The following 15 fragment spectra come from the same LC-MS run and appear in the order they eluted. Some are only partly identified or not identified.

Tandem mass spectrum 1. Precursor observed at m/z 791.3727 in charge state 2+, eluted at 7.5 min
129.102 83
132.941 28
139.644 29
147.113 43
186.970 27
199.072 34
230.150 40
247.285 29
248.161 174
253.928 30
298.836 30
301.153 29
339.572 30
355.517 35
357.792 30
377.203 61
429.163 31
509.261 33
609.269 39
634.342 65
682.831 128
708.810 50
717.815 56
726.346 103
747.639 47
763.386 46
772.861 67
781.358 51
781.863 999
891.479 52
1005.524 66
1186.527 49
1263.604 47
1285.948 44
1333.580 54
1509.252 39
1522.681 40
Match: ESTEENKEKEETK picked at isotope +1 - 0.99
Elemental formula: C63H105N17O30 | Matched intensity: 77%
Labelled peaks: 147.113 is y1+, 248.161 is y2+, 377.203 is y3+, 634.342 is y5+, 763.386 is y6+, 891.479 is y7+, 1005.524 is y8+, 1263.604 is y10+, 682.831 is y11++, 726.346 is y12++, 1333.580 is b11+, 717.815 is b12++, 129.102 is y1-H2O+, 230.150 is y2-H2O+, 199.072 is b2-H2O+, 429.163 is b4-H2O+, 1186.527 is b10-H2O+, 708.810 is b12-H2O++, 781.863 is parent-H2O++

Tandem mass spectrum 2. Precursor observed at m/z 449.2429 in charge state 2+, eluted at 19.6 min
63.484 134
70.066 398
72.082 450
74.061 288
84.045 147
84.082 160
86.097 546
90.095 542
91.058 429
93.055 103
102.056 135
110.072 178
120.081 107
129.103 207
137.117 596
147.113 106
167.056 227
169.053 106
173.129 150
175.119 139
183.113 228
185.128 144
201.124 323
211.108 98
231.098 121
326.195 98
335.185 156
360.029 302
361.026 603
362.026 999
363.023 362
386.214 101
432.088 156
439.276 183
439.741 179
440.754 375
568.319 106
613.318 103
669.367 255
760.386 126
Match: EVTEINGK[Label:13C(6)15N(2)] - 0.80
Labelled peaks: 326.195 is y3+, 439.276 is y4+, 568.319 is y5+, 669.367 is y6+, 335.185 is y6++, 137.117 is y1-H2O+, 211.108 is b2-H2O+, 102.056 is a1+, 201.124 is a2+, 72.082 is imm(V), 74.061 is imm(T), 84.045 is imm(E-H2O), 86.097 is imm(L/I)

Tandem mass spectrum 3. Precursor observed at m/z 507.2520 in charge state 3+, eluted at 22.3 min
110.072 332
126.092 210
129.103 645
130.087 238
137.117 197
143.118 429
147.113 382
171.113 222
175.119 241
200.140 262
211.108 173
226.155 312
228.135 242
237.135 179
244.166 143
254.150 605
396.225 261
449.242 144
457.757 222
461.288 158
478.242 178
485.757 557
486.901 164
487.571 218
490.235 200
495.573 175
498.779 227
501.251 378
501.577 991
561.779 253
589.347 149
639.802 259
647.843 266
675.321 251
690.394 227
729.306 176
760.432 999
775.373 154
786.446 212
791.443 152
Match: [Acetyl]-KAGEGEDTTQWKK - 0.90
Elemental formula: C65H102N18O24 | Mass error: +1.8 ppm | Matched intensity: 42%
Labelled peaks: 147.113 is y1+, 461.288 is y3+, 589.347 is y4+, 690.394 is y5+, 791.443 is y6+, 396.225 is y6++, 639.802 is y11++, 675.321 is y12++, 171.113 is b1+, 729.306 is b7+, 129.103 is y1-H2O+, 130.087 is y1-NH3+, 143.118 is a1+, 501.251 is parent-H2O+++, 501.577 is parent-NH3+++

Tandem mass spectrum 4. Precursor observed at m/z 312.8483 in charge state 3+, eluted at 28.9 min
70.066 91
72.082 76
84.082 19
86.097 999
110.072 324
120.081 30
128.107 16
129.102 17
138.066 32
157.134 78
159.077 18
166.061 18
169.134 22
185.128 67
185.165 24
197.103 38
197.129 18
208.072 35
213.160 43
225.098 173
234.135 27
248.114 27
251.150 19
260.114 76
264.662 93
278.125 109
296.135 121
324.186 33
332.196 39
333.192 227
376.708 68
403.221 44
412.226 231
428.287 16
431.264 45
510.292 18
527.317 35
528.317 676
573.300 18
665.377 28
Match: LASHPVFR[Label:13C(6)15N(4)] - 0.99
Elemental formula: C37[13C]6H67N9[15N]4O10 | Mass error: +1.5 ppm | Matched intensity: 88%
Labelled peaks: 332.196 is y2+, 431.264 is y3+, 528.317 is y4+, 264.662 is y4++, 665.377 is y5+, 333.192 is y5++, 412.226 is y7++, 185.128 is b2+, 376.708 is b7++, 403.221 is y7-H2O++, 157.134 is a2+, 159.077 is AS internal, 169.134 is PV-CO internal, 197.103 is SH-CO internal, 197.129 is PV internal, 225.098 is SH internal, 278.125 is ASH-H2O internal, 296.135 is ASH internal, 70.066 is imm(P), 72.082 is imm(V), 86.097 is imm(L/I), 110.072 is imm(H), 120.081 is imm(F)

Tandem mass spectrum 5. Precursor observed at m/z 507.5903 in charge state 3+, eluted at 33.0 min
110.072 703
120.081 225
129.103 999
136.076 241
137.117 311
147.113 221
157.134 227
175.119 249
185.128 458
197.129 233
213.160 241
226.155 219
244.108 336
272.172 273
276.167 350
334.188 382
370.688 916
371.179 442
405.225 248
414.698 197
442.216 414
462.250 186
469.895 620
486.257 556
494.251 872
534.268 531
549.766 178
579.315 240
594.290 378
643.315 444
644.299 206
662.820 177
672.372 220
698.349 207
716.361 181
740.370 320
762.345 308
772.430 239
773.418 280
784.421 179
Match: [Delta:H(2)C(2)]-LGHAEPKDEM[Oxidation]VPR - 0.85
Mass error: +2.5 ppm | Matched intensity: 41%
Labelled peaks: 175.119 is y1+, 272.172 is y2+, 762.345 is y6+, 494.251 is y8++, 594.290 is y10++, 662.820 is y11++, 442.216 is y11+++, 197.129 is b2+, 334.188 is b3+, 405.225 is b4+, 534.268 is b5+, 698.349 is y6-CH4SO+, 462.250 is y8-CH4SO++, 549.766 is y9-H2O++, 486.257 is parent-CH4SO+++, 110.072 is imm(H)

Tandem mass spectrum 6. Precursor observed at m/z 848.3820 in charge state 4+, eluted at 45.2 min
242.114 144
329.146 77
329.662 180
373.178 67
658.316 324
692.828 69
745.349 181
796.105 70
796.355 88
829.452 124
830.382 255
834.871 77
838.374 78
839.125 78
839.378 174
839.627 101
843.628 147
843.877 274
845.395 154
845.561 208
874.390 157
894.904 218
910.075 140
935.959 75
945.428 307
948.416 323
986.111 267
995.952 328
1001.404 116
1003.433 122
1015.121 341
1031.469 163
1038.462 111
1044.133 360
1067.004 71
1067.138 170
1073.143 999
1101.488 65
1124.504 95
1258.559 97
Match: no peptide assigned

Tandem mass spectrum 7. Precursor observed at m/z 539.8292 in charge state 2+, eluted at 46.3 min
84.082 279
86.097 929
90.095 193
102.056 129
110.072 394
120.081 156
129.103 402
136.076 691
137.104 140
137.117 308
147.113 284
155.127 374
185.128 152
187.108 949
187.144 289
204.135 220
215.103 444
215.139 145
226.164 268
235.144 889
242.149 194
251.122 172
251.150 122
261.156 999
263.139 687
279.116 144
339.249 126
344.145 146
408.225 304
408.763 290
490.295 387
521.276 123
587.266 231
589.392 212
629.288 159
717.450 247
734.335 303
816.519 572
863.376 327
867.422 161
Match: VYVQHLIAK[Label:13C(6)15N(2)] - 0.99
Elemental formula: C45[13C]6H83N11[15N]2O12 | Mass error: +1.1 ppm | Matched intensity: 49%
Labelled peaks: 155.127 is y1+, 226.164 is y2+, 339.249 is y3+, 589.392 is y5+, 717.450 is y6+, 816.519 is y7+, 408.763 is y7++, 490.295 is y8++, 263.139 is b2+, 137.117 is y1-H2O+, 235.144 is a2+, 185.128 is IA internal, 251.150 is HL internal, 86.097 is imm(L/I), 110.072 is imm(H), 136.076 is imm(Y)

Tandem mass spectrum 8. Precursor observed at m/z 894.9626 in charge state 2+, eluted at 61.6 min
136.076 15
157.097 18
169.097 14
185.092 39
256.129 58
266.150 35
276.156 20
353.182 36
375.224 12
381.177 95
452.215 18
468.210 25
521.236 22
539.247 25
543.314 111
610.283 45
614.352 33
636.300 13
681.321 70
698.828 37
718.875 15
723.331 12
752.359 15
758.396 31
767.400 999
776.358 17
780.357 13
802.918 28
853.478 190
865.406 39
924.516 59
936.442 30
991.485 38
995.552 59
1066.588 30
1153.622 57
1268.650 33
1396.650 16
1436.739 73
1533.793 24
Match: [Delta:H(2)C(2)]-SAAPPADSAAAPAAAPAVEK - 0.85
Mass error: +2.9 ppm | Matched intensity: 89%
Labelled peaks: 276.156 is y2+, 375.224 is y3+, 543.314 is y5+, 614.352 is y6+, 853.478 is y9+, 924.516 is y10+, 995.552 is y11+, 1066.588 is y12+, 1153.622 is y13+, 1268.650 is y14+, 1436.739 is y16+, 718.875 is y16++, 1533.793 is y17+, 767.400 is y17++, 802.918 is y18++, 185.092 is b2+, 256.129 is b3+, 353.182 is b4+, 636.300 is b7+, 723.331 is b8+, 865.406 is b10+, 936.442 is b11+, 758.396 is y17-H2O++, 776.358 is b9-H2O+, 157.097 is a2+, 169.097 is AP internal, 266.150 is APP internal, 381.177 is PPAD internal, 468.210 is PPADS internal, 539.247 is PPADSA internal

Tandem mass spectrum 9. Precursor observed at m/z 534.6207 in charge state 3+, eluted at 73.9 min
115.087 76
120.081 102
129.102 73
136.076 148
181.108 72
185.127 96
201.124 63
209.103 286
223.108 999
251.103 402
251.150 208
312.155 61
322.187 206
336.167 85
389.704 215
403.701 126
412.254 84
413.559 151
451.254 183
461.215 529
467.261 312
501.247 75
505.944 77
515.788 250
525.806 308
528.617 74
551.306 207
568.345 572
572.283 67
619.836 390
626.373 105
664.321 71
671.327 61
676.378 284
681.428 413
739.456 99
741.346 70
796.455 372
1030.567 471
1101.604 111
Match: SYLHAPHDLGVNLR[Label:13C(6)15N(4)] - 0.99
Elemental formula: C65[13C]6H110N18[15N]4O20 | Mass error: +3.3 ppm | Matched intensity: 83%
Labelled peaks: 185.127 is y1+, 412.254 is y3+, 568.345 is y5+, 681.428 is y6+, 796.455 is y7+, 467.261 is y8++, 1030.567 is y9+, 515.788 is y9++, 1101.604 is y10+, 551.306 is y10++, 619.836 is y11++, 413.559 is y11+++, 676.378 is y12++, 451.254 is y12+++, 251.103 is b2+, 501.247 is b4+, 572.283 is b5+, 403.701 is b7++, 461.215 is b8++, 223.108 is a2+, 528.617 is parent-H2O+++, 181.108 is HA-CO internal, 209.103 is HA internal, 251.150 is LH internal, 322.187 is LHA internal, 136.076 is imm(Y)

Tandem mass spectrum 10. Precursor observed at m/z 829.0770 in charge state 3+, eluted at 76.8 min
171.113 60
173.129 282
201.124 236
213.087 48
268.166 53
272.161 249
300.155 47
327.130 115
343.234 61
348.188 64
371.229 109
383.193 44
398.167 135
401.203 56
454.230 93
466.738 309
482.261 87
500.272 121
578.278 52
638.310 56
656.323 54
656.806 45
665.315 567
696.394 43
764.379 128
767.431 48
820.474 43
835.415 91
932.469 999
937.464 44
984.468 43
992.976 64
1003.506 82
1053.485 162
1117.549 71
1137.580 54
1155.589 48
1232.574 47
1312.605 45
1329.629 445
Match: TVAVEPVAADTTPDNAPAVSTEGSGK picked at isotope +1 - 0.99
Elemental formula: C104H170N28O42 | Matched intensity: 92%
Labelled peaks: 348.188 is y4+, 578.278 is y6+, 665.315 is y7+, 764.379 is y8+, 835.415 is y9+, 932.469 is y10+, 466.738 is y10++, 1003.506 is y11+, 1117.549 is y12+, 1232.574 is y13+, 1329.629 is y14+, 992.976 is y21++, 201.124 is b2+, 272.161 is b3+, 371.229 is b4+, 500.272 is b5+, 696.394 is b7+, 767.431 is b8+, 1155.589 is b12+, 1312.605 is y14-NH3+, 656.806 is y14-NH3++, 984.468 is y21-NH3++, 482.261 is b5-H2O+, 1137.580 is b12-H2O+, 173.129 is a2+, 343.234 is a4+, 171.113 is VA internal, 213.087 is PD internal, 268.166 is PVA internal, 300.155 is AVE internal, 327.130 is PDN internal, 398.167 is PDNA internal, 454.230 is PVAAD internal

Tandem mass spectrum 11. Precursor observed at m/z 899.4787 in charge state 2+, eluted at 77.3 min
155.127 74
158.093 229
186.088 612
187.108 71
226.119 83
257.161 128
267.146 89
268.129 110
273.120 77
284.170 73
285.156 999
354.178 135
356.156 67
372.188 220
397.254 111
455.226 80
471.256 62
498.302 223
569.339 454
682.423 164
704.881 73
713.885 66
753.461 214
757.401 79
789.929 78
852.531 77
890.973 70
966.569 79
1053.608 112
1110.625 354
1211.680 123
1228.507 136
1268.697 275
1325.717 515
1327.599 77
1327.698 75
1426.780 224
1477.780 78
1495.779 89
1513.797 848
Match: NAVSTGGTGSNVAIATLEK[Label:13C(6)15N(2)] - 0.99
Elemental formula: C68[13C]6H128N20[15N]2O29 | Mass error: +3.8 ppm | Matched intensity: 88%
Labelled peaks: 155.127 is y1+, 284.170 is y2+, 397.254 is y3+, 498.302 is y4+, 569.339 is y5+, 682.423 is y6+, 753.461 is y7+, 852.531 is y8+, 966.569 is y9+, 1053.608 is y10+, 1110.625 is y11+, 1211.680 is y12+, 1268.697 is y13+, 1325.717 is y14+, 713.885 is y15++, 1513.797 is y16+, 757.401 is y16++, 186.088 is b2+, 285.156 is b3+, 372.188 is b4+, 704.881 is y15-H2O++, 1495.779 is y16-H2O+, 267.146 is b3-H2O+, 268.129 is b3-NH3+, 354.178 is b4-H2O+, 455.226 is b5-H2O+, 158.093 is a2+, 257.161 is a3+, 187.108 is VS internal, 273.120 is GGTG internal

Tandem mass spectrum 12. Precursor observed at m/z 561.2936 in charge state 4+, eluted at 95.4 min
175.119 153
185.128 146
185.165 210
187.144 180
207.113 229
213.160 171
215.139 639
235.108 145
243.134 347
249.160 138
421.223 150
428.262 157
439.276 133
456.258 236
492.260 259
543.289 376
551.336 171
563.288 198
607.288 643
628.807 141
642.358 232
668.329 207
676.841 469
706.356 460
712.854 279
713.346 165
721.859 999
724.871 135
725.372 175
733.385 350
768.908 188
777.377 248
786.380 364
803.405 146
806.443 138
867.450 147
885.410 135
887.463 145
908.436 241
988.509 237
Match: ILHQHKDFFAN[Deamidated]LAVDAVM[Oxidation]R - 0.40 / ILHQ[Deamidated]HKDFFANLAVDAVM[Oxidation]R - 0.40
Labelled peaks (top candidate): 175.119 is y1+, 421.223 is y3+, 492.260 is y4+, 607.288 is y5+, 706.356 is y6+, 676.841 is b11++, 733.385 is b12++, 768.908 is b13++, 428.262 is y4-CH4SO+, 543.289 is y5-CH4SO+, 642.358 is y6-CH4SO+, 668.329 is b11-NH3++, 724.871 is b12-NH3++, 725.372 is b12-NH3++ M+1

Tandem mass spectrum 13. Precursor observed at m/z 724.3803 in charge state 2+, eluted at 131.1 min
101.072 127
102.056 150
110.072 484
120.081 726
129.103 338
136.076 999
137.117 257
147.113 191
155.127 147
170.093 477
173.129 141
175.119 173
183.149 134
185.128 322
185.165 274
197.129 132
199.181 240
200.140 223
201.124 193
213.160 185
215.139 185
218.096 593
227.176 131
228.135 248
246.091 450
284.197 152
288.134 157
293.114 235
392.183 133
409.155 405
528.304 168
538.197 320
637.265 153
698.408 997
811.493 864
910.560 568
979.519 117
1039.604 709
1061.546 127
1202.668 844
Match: NMYEVIGLTLER[Label:13C(6)15N(4)] - 0.99
Elemental formula: C57[13C]6H104N12[15N]4O20S | Mass error: +3.1 ppm | Matched intensity: 66%
Labelled peaks: 185.128 is y1+, 528.304 is y4+, 698.408 is y6+, 811.493 is y7+, 910.560 is y8+, 1039.604 is y9+, 1202.668 is y10+, 246.091 is b2+, 409.155 is b3+, 538.197 is b4+, 637.265 is b5+, 218.096 is a2+, 185.165 is VI-CO internal, 197.129 is LT-H2O internal, 213.160 is VI internal, 215.139 is LT internal, 284.197 is IGL internal, 293.114 is YE internal, 392.183 is YEV internal, 102.056 is imm(E), 136.076 is imm(Y)

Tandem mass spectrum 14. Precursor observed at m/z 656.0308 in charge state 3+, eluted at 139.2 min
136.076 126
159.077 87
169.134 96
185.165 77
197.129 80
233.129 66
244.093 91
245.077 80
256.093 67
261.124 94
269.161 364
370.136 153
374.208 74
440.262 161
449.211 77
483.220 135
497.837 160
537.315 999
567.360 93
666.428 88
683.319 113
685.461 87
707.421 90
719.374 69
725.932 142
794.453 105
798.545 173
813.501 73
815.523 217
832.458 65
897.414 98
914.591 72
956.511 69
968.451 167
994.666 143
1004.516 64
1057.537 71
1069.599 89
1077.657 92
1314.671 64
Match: SADELPYLYVPLHTVIK[Label:13C(6)15N(2)] - 0.85
Elemental formula: C87[13C]6H144N18[15N]2O26 | Mass error: +0.2 ppm | Matched intensity: 15%
Labelled peaks: 815.523 is y7+, 914.591 is y8+, 1077.657 is y9+, 725.932 is y12++, 159.077 is b2+, 256.093 is b3-H2O+, 136.076 is imm(Y)

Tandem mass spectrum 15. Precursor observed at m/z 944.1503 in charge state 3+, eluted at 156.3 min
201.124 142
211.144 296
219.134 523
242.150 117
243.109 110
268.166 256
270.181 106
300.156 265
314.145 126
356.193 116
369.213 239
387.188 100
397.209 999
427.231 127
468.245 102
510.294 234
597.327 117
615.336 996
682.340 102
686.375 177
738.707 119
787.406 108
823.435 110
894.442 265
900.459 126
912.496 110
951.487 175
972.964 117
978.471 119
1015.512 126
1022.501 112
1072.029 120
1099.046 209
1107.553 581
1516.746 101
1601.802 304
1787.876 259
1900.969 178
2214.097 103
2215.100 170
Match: VAVSDNLYNFIHDLWLQNAPIGELS picked at isotope +2 - 0.90
Elemental formula: C130H194N32O39 | Matched intensity: 81%
Labelled peaks: 219.134 is y2+, 615.336 is y6+, 686.375 is y7+, 270.181 is b3+, 1601.802 is b14+, 1787.876 is b15+, 894.442 is b15++, 1900.969 is b16+, 1072.029 is b18++, 2214.097 is b19+, 1107.553 is b19++, 201.124 is y2-H2O+, 387.188 is y4-H2O+, 597.327 is y6-H2O+, 682.340 is b7-NH3+, 1099.046 is b19-NH3++, 211.144 is PI internal, 242.150 is LQ internal, 243.109 is QN internal, 268.166 is PIG internal, 300.156 is IGE internal, 314.145 is QNA internal, 356.193 is LQN internal, 397.209 is PIGE internal, 427.231 is LQNA internal, 510.294 is PIGEL internal, 2215.100 is b19+ M+1

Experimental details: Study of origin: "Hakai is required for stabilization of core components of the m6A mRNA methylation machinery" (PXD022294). The sample derives from Drosophila melanogaster. The proteins had been digested by trypsin. Mass spectrometer Q Exactive Plus, fragmentation HCD.